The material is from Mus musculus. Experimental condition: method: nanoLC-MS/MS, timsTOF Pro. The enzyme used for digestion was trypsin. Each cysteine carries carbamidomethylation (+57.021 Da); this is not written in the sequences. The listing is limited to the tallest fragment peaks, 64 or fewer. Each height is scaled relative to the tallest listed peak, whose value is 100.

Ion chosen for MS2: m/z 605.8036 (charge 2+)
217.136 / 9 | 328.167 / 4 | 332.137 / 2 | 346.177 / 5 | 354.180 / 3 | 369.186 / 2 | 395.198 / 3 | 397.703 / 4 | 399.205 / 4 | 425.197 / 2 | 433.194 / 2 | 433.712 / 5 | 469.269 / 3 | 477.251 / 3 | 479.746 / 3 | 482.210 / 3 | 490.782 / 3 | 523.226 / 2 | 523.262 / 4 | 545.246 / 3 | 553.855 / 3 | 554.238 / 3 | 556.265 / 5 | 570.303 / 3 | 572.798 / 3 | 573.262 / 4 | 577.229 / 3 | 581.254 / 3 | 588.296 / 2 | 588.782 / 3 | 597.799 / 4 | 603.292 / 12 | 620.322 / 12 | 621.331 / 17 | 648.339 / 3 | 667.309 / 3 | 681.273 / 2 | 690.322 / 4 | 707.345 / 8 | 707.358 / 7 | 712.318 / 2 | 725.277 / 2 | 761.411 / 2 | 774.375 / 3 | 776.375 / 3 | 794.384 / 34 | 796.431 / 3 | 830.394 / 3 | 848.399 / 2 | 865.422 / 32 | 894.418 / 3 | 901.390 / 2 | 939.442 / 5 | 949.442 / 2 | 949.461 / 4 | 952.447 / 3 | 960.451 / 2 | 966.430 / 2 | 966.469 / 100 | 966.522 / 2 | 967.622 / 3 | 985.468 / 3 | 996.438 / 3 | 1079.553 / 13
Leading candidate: MITASSPHNPR (99%)
Calculated monoisotopic mass: 1209.5924 Da; Bonds covered: 6 of 10; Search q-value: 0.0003; Protein: Renalase (Rnls, A7RDN6); Protein's organism: Mus musculus
Identified fragments:
217.136	a2
328.167	b3-H2O
346.177	b3
354.180	y6++
369.186	y3-NH3
399.205	b4-H2O
573.262	b6-H2O
603.292	y5-NH3
620.322	y5
690.322	y6-NH3
707.358	y6
776.375	y7-H2O
794.384	y7
848.399	y8-NH3
865.422	y8
949.442	y9-NH3
966.469	y9
1079.553	y10